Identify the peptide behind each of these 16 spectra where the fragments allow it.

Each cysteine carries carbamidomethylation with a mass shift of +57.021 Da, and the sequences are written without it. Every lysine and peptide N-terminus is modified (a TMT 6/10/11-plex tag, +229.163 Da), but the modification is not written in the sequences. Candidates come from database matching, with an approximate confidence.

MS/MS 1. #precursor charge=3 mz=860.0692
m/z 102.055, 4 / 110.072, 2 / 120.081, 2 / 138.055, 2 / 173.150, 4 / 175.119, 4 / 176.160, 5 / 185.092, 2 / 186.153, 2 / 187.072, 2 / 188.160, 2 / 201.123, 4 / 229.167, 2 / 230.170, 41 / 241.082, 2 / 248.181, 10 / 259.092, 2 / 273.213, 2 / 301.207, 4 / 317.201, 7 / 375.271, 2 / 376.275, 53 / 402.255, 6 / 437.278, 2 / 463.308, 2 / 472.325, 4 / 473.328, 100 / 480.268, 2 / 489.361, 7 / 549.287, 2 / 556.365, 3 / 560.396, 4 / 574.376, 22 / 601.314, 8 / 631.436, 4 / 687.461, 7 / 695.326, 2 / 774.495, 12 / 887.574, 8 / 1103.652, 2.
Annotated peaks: no assignments
Peptide call: unidentified
Measured neutral mass: 2577.186 Da

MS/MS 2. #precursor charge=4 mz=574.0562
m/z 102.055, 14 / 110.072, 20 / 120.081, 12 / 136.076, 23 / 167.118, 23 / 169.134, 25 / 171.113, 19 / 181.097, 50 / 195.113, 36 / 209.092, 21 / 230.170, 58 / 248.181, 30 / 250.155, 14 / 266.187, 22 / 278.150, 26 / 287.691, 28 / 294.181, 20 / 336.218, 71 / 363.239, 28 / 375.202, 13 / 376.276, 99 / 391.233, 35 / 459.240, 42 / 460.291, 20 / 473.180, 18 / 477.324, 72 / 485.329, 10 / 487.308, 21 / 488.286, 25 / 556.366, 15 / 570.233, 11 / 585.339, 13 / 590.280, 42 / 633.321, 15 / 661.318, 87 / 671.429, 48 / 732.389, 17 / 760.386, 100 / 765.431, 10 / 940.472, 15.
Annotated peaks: no assignments
Peptide call: not identified
Measured neutral mass: 2292.196 Da

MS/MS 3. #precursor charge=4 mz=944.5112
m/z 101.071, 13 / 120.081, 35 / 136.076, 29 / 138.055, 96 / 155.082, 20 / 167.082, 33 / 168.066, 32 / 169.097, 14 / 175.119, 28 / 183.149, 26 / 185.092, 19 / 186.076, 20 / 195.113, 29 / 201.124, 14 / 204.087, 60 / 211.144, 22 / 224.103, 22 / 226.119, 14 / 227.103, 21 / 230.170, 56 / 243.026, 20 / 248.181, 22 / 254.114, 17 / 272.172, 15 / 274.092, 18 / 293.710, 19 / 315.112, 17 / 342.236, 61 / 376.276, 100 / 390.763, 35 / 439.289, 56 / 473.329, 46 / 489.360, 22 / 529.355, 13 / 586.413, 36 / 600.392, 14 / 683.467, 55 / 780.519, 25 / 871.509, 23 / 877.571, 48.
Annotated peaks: no assignments
Peptide call: unassigned
Measured neutral mass: 3774.016 Da

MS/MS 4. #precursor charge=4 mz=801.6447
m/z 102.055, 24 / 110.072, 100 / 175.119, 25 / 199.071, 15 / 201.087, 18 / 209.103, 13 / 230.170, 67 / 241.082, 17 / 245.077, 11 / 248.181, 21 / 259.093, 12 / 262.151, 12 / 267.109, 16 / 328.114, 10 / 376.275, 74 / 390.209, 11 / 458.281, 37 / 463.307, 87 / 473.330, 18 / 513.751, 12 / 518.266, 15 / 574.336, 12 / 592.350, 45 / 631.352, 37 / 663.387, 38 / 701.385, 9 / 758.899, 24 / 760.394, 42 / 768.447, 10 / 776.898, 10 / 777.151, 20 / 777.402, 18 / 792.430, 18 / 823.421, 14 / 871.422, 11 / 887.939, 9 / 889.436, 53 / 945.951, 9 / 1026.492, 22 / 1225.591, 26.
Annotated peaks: no assignments
Peptide call: no reliable match
Measured neutral mass: 3202.550 Da

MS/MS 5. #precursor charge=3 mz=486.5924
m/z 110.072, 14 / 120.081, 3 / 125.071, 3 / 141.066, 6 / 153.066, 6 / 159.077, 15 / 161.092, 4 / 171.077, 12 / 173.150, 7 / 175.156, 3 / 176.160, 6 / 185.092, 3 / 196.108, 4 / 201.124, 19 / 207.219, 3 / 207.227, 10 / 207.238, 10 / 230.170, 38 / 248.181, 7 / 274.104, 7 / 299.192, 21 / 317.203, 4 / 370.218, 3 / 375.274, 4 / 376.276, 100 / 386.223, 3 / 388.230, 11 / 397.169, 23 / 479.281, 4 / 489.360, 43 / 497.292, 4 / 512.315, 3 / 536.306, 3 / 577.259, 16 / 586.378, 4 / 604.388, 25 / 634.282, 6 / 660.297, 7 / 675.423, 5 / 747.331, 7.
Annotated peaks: 141.066 internal SA-H2O; 159.077 internal SA; 230.170 whole tag; 274.104 internal SAD; 376.276 y1; 397.169 b1; 489.360 y2; 497.292 b3-H3PO4; 577.259 b3-H2O; 586.378 y3-H2O; 604.388 y3; 675.423 y4
Peptide call: S[Phospho]PTTSADLK (95%)
Measured neutral mass: 1456.755 Da
Order not shown by the fragments: P2-S5

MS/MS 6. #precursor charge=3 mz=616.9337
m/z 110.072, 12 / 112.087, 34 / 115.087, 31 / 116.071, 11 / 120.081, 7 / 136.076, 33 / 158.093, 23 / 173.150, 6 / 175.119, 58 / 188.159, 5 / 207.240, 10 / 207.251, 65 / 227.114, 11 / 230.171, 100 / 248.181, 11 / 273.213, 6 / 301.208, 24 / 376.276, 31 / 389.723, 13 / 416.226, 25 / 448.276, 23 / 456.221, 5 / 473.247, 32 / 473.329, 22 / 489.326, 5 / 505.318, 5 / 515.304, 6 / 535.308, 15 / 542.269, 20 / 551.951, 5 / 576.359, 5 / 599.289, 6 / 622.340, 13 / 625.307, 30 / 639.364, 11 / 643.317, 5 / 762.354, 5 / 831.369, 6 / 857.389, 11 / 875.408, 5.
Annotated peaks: 112.087 immonium R-NH3; 120.081 immonium F; 136.076 immonium Y; 158.093 y1-NH3; 175.119 y1; 230.171 whole tag; 273.213 a1; 301.208 b1; 389.723 b5^2; 416.226 y4; 448.276 b2; 456.221 y5-NH3; 473.247 y5; 535.308 b3; 542.269 y6-H3PO4; 622.340 b4; 643.317 y7-H3PO4
Peptide call: AFSSRS[Phospho]YTS[Phospho]GPGSR (75%); alternatively AFSSRSY[Phospho]TS[Phospho]GPGSR (5%); alternatively AFSS[Phospho]RSYTS[Phospho]GPGSR (5%)
Measured neutral mass: 1847.779 Da

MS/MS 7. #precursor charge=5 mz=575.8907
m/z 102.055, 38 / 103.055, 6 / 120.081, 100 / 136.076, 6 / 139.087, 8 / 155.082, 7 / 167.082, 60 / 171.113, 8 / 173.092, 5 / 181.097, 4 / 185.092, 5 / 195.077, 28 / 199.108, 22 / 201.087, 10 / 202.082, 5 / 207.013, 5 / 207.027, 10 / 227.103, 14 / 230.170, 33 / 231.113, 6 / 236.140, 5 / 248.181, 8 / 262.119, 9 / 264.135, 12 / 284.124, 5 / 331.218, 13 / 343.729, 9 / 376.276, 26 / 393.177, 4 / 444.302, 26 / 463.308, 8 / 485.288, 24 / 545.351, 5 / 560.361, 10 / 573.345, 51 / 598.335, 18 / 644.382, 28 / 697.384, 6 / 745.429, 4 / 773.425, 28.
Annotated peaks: no assignments
Peptide call: none found
Measured neutral mass: 2874.417 Da

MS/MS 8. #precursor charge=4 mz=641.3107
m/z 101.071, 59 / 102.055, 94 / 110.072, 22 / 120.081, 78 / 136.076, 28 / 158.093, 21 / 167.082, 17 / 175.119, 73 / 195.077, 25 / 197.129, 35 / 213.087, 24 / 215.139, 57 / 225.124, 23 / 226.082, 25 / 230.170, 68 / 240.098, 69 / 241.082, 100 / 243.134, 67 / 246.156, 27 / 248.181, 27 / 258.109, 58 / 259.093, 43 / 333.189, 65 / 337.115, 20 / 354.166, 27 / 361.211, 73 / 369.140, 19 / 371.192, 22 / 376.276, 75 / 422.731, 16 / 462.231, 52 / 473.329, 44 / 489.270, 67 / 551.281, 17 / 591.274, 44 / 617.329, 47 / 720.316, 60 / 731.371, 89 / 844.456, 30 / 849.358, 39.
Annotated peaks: 101.071 immonium Q; 102.055 immonium E; 158.093 y1-NH3; 175.119 y1; 230.170 whole tag; 246.156 y2; 333.189 y3; 361.211 b1; 371.192 internal IQE; 462.231 y4; 489.270 b2; 591.274 y5; 617.329 b3; 720.316 y6; 731.371 b4; 844.456 b5; 849.358 y7
Peptide call: MQQNIQELEEQLEEEESAR (99%)
Measured neutral mass: 2561.214 Da
Order not shown by the fragments: Q6-L12

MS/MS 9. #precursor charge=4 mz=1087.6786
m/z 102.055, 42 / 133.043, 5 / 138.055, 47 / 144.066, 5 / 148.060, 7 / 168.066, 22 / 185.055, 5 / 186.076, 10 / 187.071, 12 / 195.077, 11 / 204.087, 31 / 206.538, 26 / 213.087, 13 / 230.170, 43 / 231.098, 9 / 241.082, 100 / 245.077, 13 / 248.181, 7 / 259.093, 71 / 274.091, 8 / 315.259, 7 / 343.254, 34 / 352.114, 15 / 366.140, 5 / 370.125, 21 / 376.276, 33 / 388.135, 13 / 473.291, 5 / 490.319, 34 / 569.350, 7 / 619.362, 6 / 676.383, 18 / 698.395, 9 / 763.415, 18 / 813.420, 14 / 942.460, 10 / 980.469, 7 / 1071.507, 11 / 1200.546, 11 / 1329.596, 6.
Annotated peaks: no assignments
Peptide call: unidentified
Measured neutral mass: 4346.685 Da

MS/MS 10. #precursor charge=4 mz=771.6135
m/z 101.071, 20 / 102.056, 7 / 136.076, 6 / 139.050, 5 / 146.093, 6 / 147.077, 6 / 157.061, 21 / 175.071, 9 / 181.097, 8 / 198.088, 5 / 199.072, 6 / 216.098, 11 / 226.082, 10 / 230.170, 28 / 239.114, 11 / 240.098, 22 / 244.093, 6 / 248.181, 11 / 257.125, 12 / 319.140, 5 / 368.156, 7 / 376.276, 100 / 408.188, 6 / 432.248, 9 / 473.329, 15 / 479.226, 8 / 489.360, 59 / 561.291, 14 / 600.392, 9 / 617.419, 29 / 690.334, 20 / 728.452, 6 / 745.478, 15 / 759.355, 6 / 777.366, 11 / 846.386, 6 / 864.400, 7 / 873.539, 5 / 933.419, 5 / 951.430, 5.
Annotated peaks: no assignments
Peptide call: no peptide assigned
Measured neutral mass: 3082.425 Da

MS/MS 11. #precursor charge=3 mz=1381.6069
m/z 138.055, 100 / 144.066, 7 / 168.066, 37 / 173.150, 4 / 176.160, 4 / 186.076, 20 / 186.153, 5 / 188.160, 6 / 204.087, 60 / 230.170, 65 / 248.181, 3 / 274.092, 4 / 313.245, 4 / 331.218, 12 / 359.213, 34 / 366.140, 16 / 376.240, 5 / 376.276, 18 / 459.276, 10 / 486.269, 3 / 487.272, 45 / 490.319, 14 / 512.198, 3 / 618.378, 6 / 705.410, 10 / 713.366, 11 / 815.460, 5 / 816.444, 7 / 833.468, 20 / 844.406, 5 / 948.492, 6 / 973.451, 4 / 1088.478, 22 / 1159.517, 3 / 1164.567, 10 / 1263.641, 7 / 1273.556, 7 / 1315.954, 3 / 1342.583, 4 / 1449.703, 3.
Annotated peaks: 230.170 whole tag; 331.218 a1; 359.213 b1; 376.276 y1; 459.276 a2; 487.272 b2; 490.319 y2; 618.378 y3; 705.410 y4; 713.366 b4; 815.460 y5-H2O; 816.444 y5-NH3; 833.468 y5; 844.406 b5; 948.492 y6; 973.451 b6; 1088.478 b7; 1159.517 b8; 1164.567 y8; 1263.641 y9; 1273.556 b9; 1342.583 b10-H3PO4; 1449.703 y11
Peptide call: EQPEMEDANS[Phospho]EKS[Phospho]INEENGEVSEDQSQNK at M+1 (90%); alternatively EQPEMEDANS[Phospho]EKS[Phospho]INEEN[Deamidated]GEVSEDQSQNK (5%)
Measured neutral mass: 4141.799 Da (M+1 peak)
Order not shown by the fragments: P3-E4, S10-N18, G19-E20, S22-E23

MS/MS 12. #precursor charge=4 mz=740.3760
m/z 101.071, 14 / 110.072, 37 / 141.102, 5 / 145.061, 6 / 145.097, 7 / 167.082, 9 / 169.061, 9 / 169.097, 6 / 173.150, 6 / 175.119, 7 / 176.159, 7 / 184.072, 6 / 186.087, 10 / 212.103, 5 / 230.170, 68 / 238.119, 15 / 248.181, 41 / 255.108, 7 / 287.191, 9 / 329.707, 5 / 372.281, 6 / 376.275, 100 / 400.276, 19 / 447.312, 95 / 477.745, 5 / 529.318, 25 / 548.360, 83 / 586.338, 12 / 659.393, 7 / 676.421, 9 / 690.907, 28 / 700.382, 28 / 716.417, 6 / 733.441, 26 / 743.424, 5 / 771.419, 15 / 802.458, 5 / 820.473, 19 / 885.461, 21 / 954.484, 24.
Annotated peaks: 101.071 immonium Q; 110.072 immonium H; 141.102 internal PA-CO; 145.061 internal SG; 169.097 internal PA; 186.087 internal NA; 230.170 whole tag; 287.191 b1; 329.707 y4-H2O^2; 372.281 a2; 376.275 y1; 400.276 b2; 447.312 y2; 529.318 b3; 548.360 y3; 586.338 b4; 659.393 y4-NH3; 676.421 y4; 700.382 b5; 716.417 y5-NH3; 733.441 y5; 743.424 a6; 771.419 b6; 802.458 y6-H2O; 820.473 y6; 885.461 b7; 954.484 b8-H3PO4
Peptide call: GLEGNANS[Phospho]PAHLRGPEQTSGQTAK (98%)
Measured neutral mass: 2957.475 Da
Order not shown by the fragments: S8-T18

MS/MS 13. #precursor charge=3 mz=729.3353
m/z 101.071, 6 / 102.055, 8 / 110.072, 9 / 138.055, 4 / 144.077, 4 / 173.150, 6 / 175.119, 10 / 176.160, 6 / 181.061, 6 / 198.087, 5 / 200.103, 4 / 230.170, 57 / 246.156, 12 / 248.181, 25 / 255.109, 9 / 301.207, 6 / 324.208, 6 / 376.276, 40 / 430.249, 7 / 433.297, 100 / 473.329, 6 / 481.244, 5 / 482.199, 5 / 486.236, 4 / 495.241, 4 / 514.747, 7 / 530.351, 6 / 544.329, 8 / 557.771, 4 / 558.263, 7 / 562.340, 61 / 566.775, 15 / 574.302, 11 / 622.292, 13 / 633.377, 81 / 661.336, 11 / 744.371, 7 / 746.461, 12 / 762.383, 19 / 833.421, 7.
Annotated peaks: no assignments
Peptide call: no confident match
Measured neutral mass: 2184.984 Da

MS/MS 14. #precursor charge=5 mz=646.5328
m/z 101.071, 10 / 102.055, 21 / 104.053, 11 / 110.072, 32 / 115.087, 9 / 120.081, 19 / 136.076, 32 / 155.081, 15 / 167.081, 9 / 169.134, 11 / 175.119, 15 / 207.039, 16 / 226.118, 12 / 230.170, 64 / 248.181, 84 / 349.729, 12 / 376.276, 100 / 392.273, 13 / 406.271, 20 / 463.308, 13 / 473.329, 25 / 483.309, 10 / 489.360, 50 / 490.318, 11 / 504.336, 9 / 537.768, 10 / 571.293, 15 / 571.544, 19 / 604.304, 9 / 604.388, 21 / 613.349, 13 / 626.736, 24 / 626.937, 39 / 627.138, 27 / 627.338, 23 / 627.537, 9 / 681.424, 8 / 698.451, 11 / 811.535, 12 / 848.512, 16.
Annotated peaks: no assignments
Peptide call: unknown
Measured neutral mass: 3227.628 Da

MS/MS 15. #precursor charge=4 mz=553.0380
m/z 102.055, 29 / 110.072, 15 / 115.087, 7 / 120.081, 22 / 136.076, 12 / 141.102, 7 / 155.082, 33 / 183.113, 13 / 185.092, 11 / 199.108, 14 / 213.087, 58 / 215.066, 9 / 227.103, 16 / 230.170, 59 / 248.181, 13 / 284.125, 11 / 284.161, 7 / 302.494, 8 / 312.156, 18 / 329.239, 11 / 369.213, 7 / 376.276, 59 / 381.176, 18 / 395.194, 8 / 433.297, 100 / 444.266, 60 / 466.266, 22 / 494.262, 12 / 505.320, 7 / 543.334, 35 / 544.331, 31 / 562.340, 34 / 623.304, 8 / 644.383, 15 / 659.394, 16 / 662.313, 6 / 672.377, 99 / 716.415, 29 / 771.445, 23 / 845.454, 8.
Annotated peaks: 102.055 immonium E; 155.082 internal GP; 185.092 internal PD-CO; 199.108 internal PE-CO; 213.087 internal PD; 227.103 internal PE; 230.170 whole tag; 284.125 internal EGP; 312.156 internal VPD; 329.239 b1; 376.276 y1; 433.297 y2; 444.266 b2; 543.334 b3; 544.331 y3-H2O; 562.340 y3; 644.383 a4; 659.394 y4; 672.377 b4; 716.415 y5; 771.445 b5; 845.454 y6
Peptide call: VDVEVPDVS[Phospho]LEGPEGK at M+2 (99%)
Measured neutral mass: 2208.123 Da (M+2 peak)
Order not shown by the fragments: P6-L10

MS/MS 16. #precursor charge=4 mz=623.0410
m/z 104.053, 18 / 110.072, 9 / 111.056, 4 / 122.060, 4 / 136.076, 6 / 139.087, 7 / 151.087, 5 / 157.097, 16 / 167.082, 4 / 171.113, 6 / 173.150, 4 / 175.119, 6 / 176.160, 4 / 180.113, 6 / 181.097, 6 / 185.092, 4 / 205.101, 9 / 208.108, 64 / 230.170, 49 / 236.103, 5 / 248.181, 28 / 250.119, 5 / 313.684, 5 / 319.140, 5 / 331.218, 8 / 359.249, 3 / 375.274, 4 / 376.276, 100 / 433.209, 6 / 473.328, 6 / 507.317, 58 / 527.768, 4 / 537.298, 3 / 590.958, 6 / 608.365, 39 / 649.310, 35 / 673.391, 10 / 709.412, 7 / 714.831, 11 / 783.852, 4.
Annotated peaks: no assignments
Peptide call: no peptide assigned
Measured neutral mass: 2488.135 Da

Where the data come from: The sample material stems from Homo sapiens. Cells digested with trypsin, TMT-labelled, phosphopeptide-enriched and fractionated; LC-MS/MS on a Q Exactive. The mass spectrometer used for acquisition was Q Exactive.